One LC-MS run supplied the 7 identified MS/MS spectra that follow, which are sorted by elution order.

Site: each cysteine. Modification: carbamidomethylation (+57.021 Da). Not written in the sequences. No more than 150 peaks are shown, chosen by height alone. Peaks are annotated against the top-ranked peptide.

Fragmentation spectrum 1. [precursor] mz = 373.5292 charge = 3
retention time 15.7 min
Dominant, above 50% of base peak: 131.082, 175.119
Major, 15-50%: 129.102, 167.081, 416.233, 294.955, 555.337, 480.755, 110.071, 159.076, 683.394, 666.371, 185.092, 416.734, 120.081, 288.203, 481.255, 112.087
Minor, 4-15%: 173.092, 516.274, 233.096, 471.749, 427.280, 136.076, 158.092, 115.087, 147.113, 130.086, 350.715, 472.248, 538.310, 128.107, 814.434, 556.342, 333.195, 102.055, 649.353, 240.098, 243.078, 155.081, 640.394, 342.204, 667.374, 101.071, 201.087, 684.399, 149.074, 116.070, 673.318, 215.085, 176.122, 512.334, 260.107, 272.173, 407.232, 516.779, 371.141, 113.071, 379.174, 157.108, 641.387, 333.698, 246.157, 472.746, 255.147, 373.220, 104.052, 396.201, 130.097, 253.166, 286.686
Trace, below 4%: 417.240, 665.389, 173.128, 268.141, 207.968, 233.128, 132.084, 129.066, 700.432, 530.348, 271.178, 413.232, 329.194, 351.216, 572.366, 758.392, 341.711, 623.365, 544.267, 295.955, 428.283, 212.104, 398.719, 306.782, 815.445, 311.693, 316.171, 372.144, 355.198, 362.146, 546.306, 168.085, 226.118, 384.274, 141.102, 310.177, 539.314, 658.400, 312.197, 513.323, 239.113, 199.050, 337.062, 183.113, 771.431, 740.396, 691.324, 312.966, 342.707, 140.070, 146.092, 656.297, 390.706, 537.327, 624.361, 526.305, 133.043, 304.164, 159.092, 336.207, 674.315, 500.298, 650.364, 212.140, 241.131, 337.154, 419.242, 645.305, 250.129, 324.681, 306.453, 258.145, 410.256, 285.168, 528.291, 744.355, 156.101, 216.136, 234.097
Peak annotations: [(131.082, "a2"), (175.119, "y1"), (416.233, "y6++"), (555.337, "y4-NH3"), (480.755, "y7++"), (159.076, "b2"), (683.394, "y5-NH3"), (416.734, "y6++ isotope"), (288.203, "y2"), (481.255, "y7++ isotope"), (112.087, "immonium R-NH3"), (173.092, "internal AE-CO"), (516.274, "y8++"), (471.749, "y7-H2O++"), (427.280, "y3-NH3"), (158.092, "y1-NH3"), (350.715, "y5++"), (472.248, "y7-H2O++ isotope"), (814.434, "y6-NH3"), (556.342, "y4-NH3 isotope"), (102.055, "immonium E"), (342.204, "y5-NH3++"), (101.071, "immonium Q"), (201.087, "internal AE"), (684.399, "y5-NH3 isotope"), (176.122, "y1 isotope"), (260.107, "internal MQ"), (516.779, "y8++ isotope"), (157.108, "y1-H2O"), (472.746, "y7-H2O++ 2nd isotope"), (104.052, "immonium M"), (286.686, "y4++"), (417.240, "y6++ 2nd isotope"), (132.084, "a2 isotope"), (271.178, "y2-NH3"), (351.216, "y5++ isotope"), (572.366, "y4"), (544.267, "internal MQQR"), (428.283, "y3-NH3 isotope"), (342.707, "y5-NH3++ isotope"), (285.168, "internal QR")]
Rank 1: SAEMQQRIR
Assignment confidence: almost certain
Other candidates: n/a
Formula: C44H79N17O15S; Theoretical neutral mass: 1117.5662 Da; Intensity explained: 49%; Bonds covered: 7 of 8; Precursor neutral mass: 1117.566 Da; Residues whose order the peaks leave open: Q6-R7

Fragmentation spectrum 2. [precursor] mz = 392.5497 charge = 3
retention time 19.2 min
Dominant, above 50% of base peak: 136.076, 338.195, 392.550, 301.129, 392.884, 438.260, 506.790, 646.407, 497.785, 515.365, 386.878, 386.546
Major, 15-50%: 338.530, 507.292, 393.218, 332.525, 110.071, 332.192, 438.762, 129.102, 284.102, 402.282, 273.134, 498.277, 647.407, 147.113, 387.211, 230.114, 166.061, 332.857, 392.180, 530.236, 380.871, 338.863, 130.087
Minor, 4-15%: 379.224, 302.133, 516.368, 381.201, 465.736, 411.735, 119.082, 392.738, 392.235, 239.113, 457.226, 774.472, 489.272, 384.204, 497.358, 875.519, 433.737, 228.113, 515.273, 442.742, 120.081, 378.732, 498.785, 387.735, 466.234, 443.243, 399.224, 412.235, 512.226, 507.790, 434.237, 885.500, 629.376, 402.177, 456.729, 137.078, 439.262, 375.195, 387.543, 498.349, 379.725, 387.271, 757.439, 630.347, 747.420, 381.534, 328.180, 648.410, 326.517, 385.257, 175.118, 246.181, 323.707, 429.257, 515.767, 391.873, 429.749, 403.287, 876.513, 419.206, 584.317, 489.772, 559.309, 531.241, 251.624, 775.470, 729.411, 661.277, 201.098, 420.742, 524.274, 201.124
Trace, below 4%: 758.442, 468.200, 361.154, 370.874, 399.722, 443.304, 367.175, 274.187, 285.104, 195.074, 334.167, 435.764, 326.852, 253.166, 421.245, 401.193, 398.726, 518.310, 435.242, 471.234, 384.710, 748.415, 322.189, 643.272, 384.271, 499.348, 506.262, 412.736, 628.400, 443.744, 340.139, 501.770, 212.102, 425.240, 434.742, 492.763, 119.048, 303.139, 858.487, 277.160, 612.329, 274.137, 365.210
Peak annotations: [(136.076, "immonium Y"), (338.195, "y8+++"), (392.550, "prec+++"), (301.129, "b2"), (392.884, "prec+++ isotope"), (438.260, "y7++"), (506.790, "y8++"), (646.407, "y5"), (497.785, "y8-H2O++"), (515.365, "y4"), (386.878, "prec-NH3+++"), (386.546, "prec-H2O+++"), (338.530, "y8+++ isotope"), (507.292, "y8++ isotope"), (393.218, "prec+++ 2nd isotope"), (110.071, "immonium H"), (438.762, "y7++ isotope"), (129.102, "y1-H2O"), (402.282, "y3"), (273.134, "a2"), (498.277, "y8-NH3++"), (647.407, "y5 isotope"), (147.113, "y1"), (387.211, "prec-NH3+++ isotope"), (230.114, "internal TQ"), (530.236, "b4"), (338.863, "y8+++ 2nd isotope"), (130.087, "y1-NH3"), (379.224, "y6-NH3++"), (302.133, "b2 isotope"), (516.368, "y4 isotope"), (465.736, "b7++"), (239.113, "internal HT"), (457.226, "b7-NH3++"), (774.472, "y6"), (497.358, "y4-H2O"), (875.519, "y7"), (515.273, "b8++"), (387.735, "y6++"), (466.234, "b7++ isotope"), (512.226, "b4-H2O"), (507.790, "y8++ 2nd isotope"), (629.376, "y5-NH3"), (402.177, "b3"), (456.729, "b7-H2O++"), (137.078, "immonium Y isotope"), (439.262, "y7++ 2nd isotope"), (387.543, "prec-NH3+++ 2nd isotope"), (379.725, "y6-NH3++ isotope"), (757.439, "y6-NH3"), (648.410, "y5 2nd isotope"), (385.257, "y3-NH3"), (246.181, "y2"), (323.707, "y5++"), (429.257, "y7-H2O++"), (429.749, "y7-NH3++"), (403.287, "y3 isotope"), (531.241, "b4 isotope"), (775.470, "y6 isotope"), (661.277, "b5"), (758.442, "y6-NH3 isotope"), (361.154, "internal TQM"), (367.175, "internal HTQ"), (643.272, "b5-H2O"), (384.271, "y3-H2O"), (506.262, "b8-H2O++"), (212.102, "internal TQ-H2O"), (303.139, "b2 2nd isotope"), (858.487, "y7-NH3"), (274.137, "a2 isotope")]
Rank 1: YHTQMLRVK
Assignment confidence: almost certain
Other candidates: n/a
Formula: C52H86N16O13S; Theoretical neutral mass: 1174.6281 Da; Intensity explained: 73%; Bonds covered: 8 of 8; Precursor neutral mass: 1174.627 Da; Residues whose order the peaks leave open: none

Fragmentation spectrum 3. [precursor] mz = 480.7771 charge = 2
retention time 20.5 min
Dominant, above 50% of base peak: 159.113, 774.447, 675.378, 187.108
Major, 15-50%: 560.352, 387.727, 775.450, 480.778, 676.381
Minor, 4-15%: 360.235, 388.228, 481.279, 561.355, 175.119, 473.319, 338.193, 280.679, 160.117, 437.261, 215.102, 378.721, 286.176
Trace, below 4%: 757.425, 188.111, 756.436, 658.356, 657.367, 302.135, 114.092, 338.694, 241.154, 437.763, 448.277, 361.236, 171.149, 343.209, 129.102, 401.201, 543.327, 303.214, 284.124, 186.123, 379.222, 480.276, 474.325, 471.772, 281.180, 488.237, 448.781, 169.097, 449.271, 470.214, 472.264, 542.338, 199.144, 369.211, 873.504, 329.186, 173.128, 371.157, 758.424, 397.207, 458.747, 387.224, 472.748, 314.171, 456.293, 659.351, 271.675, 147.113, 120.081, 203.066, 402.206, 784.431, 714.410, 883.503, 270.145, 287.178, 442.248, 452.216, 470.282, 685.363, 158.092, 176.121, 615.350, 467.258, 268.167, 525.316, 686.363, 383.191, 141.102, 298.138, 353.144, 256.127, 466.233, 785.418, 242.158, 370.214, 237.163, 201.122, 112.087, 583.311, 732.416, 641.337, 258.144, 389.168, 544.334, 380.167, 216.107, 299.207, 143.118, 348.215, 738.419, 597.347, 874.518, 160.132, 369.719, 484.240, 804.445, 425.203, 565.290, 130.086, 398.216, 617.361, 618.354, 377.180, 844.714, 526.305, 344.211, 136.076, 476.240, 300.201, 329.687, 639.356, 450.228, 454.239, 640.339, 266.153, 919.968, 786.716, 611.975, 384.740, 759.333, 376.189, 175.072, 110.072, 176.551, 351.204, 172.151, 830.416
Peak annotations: [(159.113, "a2"), (774.447, "y7"), (675.378, "y6"), (187.108, "b2"), (560.352, "y5"), (387.727, "y7++"), (775.450, "y7 isotope"), (480.778, "prec++"), (676.381, "y6 isotope"), (360.235, "y3"), (388.228, "y7++ isotope"), (481.279, "prec++ isotope"), (561.355, "y5 isotope"), (175.119, "y1"), (473.319, "y4"), (338.193, "y6++"), (280.679, "y5++"), (160.117, "a2 isotope"), (437.261, "y8++"), (215.102, "internal VD"), (378.721, "y7-H2O++"), (286.176, "b3"), (757.425, "y7-NH3"), (188.111, "b2 isotope"), (756.436, "y7-H2O"), (658.356, "y6-NH3"), (657.367, "y6-H2O"), (302.135, "internal VDS"), (338.694, "y6++ isotope"), (437.763, "y8++ isotope"), (361.236, "y3 isotope"), (171.149, "internal VV-CO"), (343.209, "y3-NH3"), (401.201, "b4"), (543.327, "y5-NH3"), (303.214, "y2"), (284.124, "internal VDS-H2O"), (186.123, "internal GK"), (379.222, "y7-H2O++ isotope"), (474.325, "y4 isotope"), (471.772, "prec-H2O++"), (281.180, "y5++ isotope"), (488.237, "b5"), (169.097, "b2-H2O"), (472.264, "prec-NH3++"), (542.338, "y5-H2O"), (199.144, "internal VV"), (329.186, "y6-H2O++"), (173.128, "internal SI-CO"), (758.424, "y7-NH3 isotope"), (314.171, "internal VVD"), (456.293, "y4-NH3"), (271.675, "y5-H2O++"), (203.066, "internal DS"), (402.206, "b4 isotope"), (287.178, "b3 isotope"), (158.092, "y1-NH3"), (176.121, "y1 isotope"), (268.167, "b3-H2O"), (383.191, "b4-H2O"), (237.163, "y4++"), (201.122, "internal SI"), (112.087, "immonium R-NH3"), (583.311, "b6-H2O"), (258.144, "internal SIG"), (544.334, "y5-NH3 isotope"), (216.107, "internal VD isotope"), (299.207, "internal IGK"), (344.211, "y3-NH3 isotope"), (329.687, "y6-H2O++ isotope"), (175.072, "internal DS-CO"), (172.151, "internal VV-CO isotope")]
Rank 1: SVVDSIGKR
Assignment confidence: almost certain
Other candidates: n/a
Formula: C40H73N13O14; Theoretical neutral mass: 959.5400 Da; Intensity explained: 95%; Bonds covered: 8 of 8; Precursor neutral mass: 959.540 Da; Residues whose order the peaks leave open: none

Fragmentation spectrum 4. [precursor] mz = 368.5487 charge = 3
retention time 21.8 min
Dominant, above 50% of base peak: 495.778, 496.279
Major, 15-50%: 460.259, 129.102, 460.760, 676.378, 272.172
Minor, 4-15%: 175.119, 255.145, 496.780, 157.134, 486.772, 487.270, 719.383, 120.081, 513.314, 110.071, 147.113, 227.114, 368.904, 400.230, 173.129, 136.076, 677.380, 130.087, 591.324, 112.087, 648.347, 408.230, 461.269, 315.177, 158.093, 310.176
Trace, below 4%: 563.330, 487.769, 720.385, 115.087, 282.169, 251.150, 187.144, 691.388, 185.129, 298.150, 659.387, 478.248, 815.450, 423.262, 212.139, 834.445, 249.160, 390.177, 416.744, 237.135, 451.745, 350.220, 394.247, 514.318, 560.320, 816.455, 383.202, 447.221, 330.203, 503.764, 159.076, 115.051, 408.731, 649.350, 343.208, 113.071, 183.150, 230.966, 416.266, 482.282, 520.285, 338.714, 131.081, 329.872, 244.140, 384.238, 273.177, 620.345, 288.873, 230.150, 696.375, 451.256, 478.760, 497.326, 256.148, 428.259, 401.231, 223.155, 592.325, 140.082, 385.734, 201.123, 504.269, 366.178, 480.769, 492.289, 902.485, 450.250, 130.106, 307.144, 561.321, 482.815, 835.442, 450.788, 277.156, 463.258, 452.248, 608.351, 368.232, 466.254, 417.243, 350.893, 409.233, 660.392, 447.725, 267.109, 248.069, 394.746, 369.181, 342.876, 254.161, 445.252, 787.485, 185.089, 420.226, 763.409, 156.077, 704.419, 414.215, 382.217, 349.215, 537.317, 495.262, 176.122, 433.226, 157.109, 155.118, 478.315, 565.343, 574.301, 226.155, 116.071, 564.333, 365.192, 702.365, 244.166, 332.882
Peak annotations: [(495.778, "y8++"), (496.279, "y8++ isotope"), (460.259, "y7++"), (460.760, "y7++ isotope"), (676.378, "y5"), (272.172, "y2"), (175.119, "y1"), (255.145, "y2-NH3"), (496.780, "y8++ 2nd isotope"), (157.134, "a2"), (486.772, "y8-H2O++"), (487.270, "y8-H2O++ isotope"), (513.314, "y4"), (400.230, "y3"), (136.076, "immonium Y"), (677.380, "y5 isotope"), (591.324, "b5"), (112.087, "immonium R-NH3"), (315.177, "internal ASR"), (158.093, "y1-NH3"), (563.330, "a5"), (487.769, "y8-H2O++ 2nd isotope"), (185.129, "b2"), (249.160, "internal YL-CO"), (451.745, "y7-NH3++"), (514.318, "y4 isotope"), (383.202, "y3-NH3"), (159.076, "internal AS"), (520.285, "internal SRYL"), (131.081, "internal AS-CO"), (244.140, "internal SR"), (273.177, "y2 isotope"), (451.256, "y7-H2O++"), (256.148, "y2-NH3 isotope"), (428.259, "b4"), (401.231, "y3 isotope"), (592.325, "b5 isotope"), (902.485, "y7-NH3"), (277.156, "internal YL"), (452.248, "y7-NH3++ isotope"), (254.161, "y2-H2O"), (382.217, "y3-H2O"), (176.122, "y1 isotope"), (157.109, "y1-H2O"), (574.301, "b5-NH3"), (564.333, "a5 isotope"), (244.166, "a3")]
Rank 1: LASRYLQPR
Assignment confidence: almost certain
Other candidates: n/a
Formula: C49H82N16O13; Theoretical neutral mass: 1102.6247 Da; Intensity explained: 62%; Bonds covered: 7 of 8; Precursor neutral mass: 1102.624 Da; Residues whose order the peaks leave open: S3-R4

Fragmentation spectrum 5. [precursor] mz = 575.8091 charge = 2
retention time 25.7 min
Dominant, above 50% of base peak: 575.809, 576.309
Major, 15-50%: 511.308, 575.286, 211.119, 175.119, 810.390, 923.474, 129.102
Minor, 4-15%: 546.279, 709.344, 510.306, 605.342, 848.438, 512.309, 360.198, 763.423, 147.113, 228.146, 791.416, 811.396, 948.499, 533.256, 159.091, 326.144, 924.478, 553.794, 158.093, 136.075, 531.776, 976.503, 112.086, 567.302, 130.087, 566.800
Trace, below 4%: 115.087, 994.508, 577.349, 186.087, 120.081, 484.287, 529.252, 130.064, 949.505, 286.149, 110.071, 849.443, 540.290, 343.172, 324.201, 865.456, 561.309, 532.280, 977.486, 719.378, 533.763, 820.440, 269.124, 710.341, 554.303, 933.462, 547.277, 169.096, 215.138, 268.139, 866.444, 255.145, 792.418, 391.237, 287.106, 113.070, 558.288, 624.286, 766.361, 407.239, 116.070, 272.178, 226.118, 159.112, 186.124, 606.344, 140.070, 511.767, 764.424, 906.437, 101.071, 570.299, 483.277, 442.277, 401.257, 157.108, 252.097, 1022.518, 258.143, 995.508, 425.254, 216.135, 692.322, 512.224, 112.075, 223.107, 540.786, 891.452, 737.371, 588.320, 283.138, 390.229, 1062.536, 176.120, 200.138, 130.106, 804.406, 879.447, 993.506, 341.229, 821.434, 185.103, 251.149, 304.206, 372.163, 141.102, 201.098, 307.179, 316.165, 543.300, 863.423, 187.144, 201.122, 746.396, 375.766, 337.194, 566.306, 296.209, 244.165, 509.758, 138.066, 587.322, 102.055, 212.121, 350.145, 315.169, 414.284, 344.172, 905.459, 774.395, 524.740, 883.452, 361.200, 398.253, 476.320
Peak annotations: [(575.809, "prec++"), (576.309, "prec++ isotope"), (211.119, "b2-NH3"), (175.119, "y1"), (810.390, "y6"), (923.474, "y7"), (546.279, "y4"), (709.344, "y5"), (605.342, "b5"), (848.438, "b7"), (360.198, "y3"), (763.423, "a6"), (228.146, "b2"), (791.416, "b6"), (811.396, "y6 isotope"), (948.499, "a8"), (159.091, "immonium W"), (924.478, "y7 isotope"), (158.093, "y1-NH3"), (136.075, "immonium Y"), (531.776, "y8-NH3++"), (976.503, "b8"), (112.086, "immonium R-NH3"), (567.302, "prec-NH3++"), (566.800, "prec-H2O++"), (577.349, "a5"), (186.087, "internal GQ"), (529.252, "y4-NH3"), (949.505, "a8 isotope"), (286.149, "y2-NH3"), (849.443, "b7 isotope"), (540.290, "y8++"), (343.172, "y3-NH3"), (324.201, "b3-NH3"), (532.280, "y8-NH3++ isotope"), (710.341, "y5 isotope"), (547.277, "y4 isotope"), (215.138, "internal IT"), (792.418, "b6 isotope"), (606.344, "b5 isotope"), (764.424, "a6 isotope"), (906.437, "y7-NH3"), (101.071, "immonium Q"), (442.277, "b4"), (157.108, "y1-H2O"), (425.254, "b4-NH3"), (692.322, "y5-NH3"), (540.786, "y8++ isotope"), (588.320, "b5-NH3"), (1062.536, "y8-NH3"), (341.229, "b3"), (187.144, "internal IT-CO"), (587.322, "b5-H2O"), (212.121, "b2-NH3 isotope"), (414.284, "a4"), (905.459, "y7-H2O"), (774.395, "b6-NH3"), (361.200, "y3 isotope")]
Rank 1: ARITYWGQR
Assignment confidence: almost certain
Other candidates: n/a
Formula: C52H79N17O13; Theoretical neutral mass: 1149.6043 Da; Intensity explained: 62%; Bonds covered: 8 of 8; Precursor neutral mass: 1149.604 Da; Residues whose order the peaks leave open: none

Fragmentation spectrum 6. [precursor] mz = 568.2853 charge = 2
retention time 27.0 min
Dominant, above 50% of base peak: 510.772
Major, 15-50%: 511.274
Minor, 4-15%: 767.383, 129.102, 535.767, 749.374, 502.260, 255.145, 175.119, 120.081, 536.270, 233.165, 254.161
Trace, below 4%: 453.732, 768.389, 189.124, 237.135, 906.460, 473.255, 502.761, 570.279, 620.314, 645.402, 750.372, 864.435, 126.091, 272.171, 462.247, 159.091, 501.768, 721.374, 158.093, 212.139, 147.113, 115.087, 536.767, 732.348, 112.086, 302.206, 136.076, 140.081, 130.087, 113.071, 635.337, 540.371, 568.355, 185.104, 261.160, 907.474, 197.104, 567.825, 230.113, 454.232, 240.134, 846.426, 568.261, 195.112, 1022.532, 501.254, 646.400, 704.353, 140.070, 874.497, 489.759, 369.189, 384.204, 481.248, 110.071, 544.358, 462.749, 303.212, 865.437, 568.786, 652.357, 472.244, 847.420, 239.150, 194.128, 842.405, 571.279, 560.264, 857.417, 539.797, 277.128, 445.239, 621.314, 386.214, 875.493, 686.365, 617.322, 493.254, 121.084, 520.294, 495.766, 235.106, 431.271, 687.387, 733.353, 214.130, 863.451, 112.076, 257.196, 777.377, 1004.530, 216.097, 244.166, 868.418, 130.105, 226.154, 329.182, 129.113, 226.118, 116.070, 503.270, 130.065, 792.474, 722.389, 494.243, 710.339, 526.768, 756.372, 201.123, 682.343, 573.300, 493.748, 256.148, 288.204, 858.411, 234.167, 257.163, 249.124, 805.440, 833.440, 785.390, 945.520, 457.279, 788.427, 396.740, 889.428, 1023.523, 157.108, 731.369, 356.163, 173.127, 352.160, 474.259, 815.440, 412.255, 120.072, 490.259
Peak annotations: [(510.772, "y8++"), (511.274, "y8++ isotope"), (767.383, "y6"), (749.374, "y6-H2O"), (502.260, "y8-NH3++"), (255.145, "y2-NH3"), (175.119, "y1"), (120.081, "immonium F"), (254.161, "y2-H2O"), (453.732, "y7-NH3++"), (768.389, "y6 isotope"), (906.460, "y7-NH3"), (502.761, "y8-NH3++ isotope"), (620.314, "y5"), (750.372, "y6-H2O isotope"), (272.171, "y2"), (462.247, "y7++"), (501.768, "y8-H2O++"), (158.093, "y1-NH3"), (732.348, "b6-H2O"), (112.086, "immonium R-NH3"), (454.232, "y7-NH3++ isotope"), (369.189, "b3"), (462.749, "y7++ isotope"), (621.314, "y5 isotope"), (386.214, "y3"), (121.084, "immonium F isotope"), (235.106, "internal FS"), (733.353, "b6-H2O isotope"), (129.113, "immonium R"), (256.148, "y2-NH3 isotope"), (157.108, "y1-H2O"), (352.160, "b3-NH3")]
Rank 1: DPRFFSNPR
Assignment confidence: almost certain
Other candidates: n/a
Formula: C51H74N16O14; Theoretical neutral mass: 1134.5570 Da; Intensity explained: 63%; Bonds covered: 7 of 8; Precursor neutral mass: 1134.556 Da; Residues whose order the peaks leave open: F5-S6

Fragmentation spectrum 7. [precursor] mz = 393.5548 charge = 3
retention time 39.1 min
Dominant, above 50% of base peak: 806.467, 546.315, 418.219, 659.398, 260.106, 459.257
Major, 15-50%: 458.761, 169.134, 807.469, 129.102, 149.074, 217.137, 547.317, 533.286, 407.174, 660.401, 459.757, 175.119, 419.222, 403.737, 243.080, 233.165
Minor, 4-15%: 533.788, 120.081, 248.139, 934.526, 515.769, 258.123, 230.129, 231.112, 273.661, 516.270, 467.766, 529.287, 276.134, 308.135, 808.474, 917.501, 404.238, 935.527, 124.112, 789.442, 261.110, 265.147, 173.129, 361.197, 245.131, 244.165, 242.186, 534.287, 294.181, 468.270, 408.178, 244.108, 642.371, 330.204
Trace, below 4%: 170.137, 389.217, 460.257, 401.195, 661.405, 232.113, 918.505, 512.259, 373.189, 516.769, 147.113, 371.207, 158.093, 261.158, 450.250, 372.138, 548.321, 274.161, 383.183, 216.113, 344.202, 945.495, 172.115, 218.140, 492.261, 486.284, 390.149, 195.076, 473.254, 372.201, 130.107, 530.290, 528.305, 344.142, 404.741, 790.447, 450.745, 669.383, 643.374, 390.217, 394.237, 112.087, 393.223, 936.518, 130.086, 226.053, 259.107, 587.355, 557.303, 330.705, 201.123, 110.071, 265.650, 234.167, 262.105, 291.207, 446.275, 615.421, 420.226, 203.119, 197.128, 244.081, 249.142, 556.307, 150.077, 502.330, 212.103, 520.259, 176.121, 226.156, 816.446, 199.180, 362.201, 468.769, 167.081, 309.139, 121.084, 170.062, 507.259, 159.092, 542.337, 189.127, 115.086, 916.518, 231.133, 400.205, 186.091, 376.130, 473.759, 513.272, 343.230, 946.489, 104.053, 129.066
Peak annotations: [(806.467, "y6"), (546.315, "y4"), (418.219, "y3"), (659.398, "y5"), (260.106, "internal MQ"), (459.257, "y7-NH3++"), (807.469, "y6 isotope"), (217.137, "a2"), (547.317, "y4 isotope"), (533.286, "y8++"), (407.174, "internal MQF"), (660.401, "y5 isotope"), (459.757, "y7-NH3++ isotope"), (175.119, "y1"), (419.222, "y3 isotope"), (403.737, "y6++"), (233.165, "internal FI-CO"), (533.788, "y8++ isotope"), (120.081, "immonium F"), (248.139, "internal QF-CO"), (934.526, "y7"), (273.661, "y4++"), (467.766, "y7++"), (529.287, "y4-NH3"), (276.134, "internal QF"), (808.474, "y6 2nd isotope"), (917.501, "y7-NH3"), (404.238, "y6++ isotope"), (935.527, "y7 isotope"), (789.442, "y6-NH3"), (261.110, "internal MQ isotope"), (265.147, "y4-NH3++"), (361.197, "y2"), (245.131, "b2"), (242.186, "internal IK"), (534.287, "y8++ 2nd isotope"), (468.270, "y7++ isotope"), (408.178, "internal MQF isotope"), (244.108, "internal GW"), (642.371, "y5-NH3"), (330.204, "y5++"), (389.217, "internal QFI"), (460.257, "y7-NH3++ 2nd isotope"), (401.195, "y3-NH3"), (661.405, "y5 2nd isotope"), (232.113, "internal MQ-CO"), (918.505, "y7-NH3 isotope"), (373.189, "b3"), (158.093, "y1-NH3"), (261.158, "internal FI"), (548.321, "y4 2nd isotope"), (274.161, "y4++ isotope"), (216.113, "internal GW-CO"), (218.140, "a2 isotope"), (492.261, "a4"), (372.201, "internal KGW"), (530.290, "y4-NH3 isotope"), (528.305, "y4-H2O"), (404.741, "y6++ 2nd isotope"), (790.447, "y6-NH3 isotope"), (643.374, "y5-NH3 isotope"), (390.217, "internal QFI isotope"), (112.087, "immonium R-NH3"), (330.705, "y5++ isotope"), (265.650, "y4-NH3++ isotope"), (234.167, "internal FI-CO isotope"), (446.275, "internal FIKG"), (420.226, "y3 2nd isotope"), (249.142, "internal QF-CO isotope"), (520.259, "b4"), (176.121, "y1 isotope"), (362.201, "y2 isotope"), (468.769, "y7++ 2nd isotope"), (121.084, "immonium F isotope"), (159.092, "immonium W"), (104.053, "immonium M")]
Rank 1: IMQFIKGWR
Assignment confidence: almost certain
Other candidates: n/a
Formula: C56H87N15O11S; Theoretical neutral mass: 1177.6430 Da; Intensity explained: 72%; Bonds covered: 8 of 8; Precursor neutral mass: 1177.643 Da; Residues whose order the peaks leave open: none

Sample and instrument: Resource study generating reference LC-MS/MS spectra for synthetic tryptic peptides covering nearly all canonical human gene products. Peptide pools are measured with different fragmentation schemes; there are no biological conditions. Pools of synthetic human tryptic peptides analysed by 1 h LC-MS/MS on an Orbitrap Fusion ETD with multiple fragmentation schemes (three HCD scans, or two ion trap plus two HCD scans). Conditions of this sample: run type: standard. Note that fragmentation was by HCD. Source: synthetic peptides.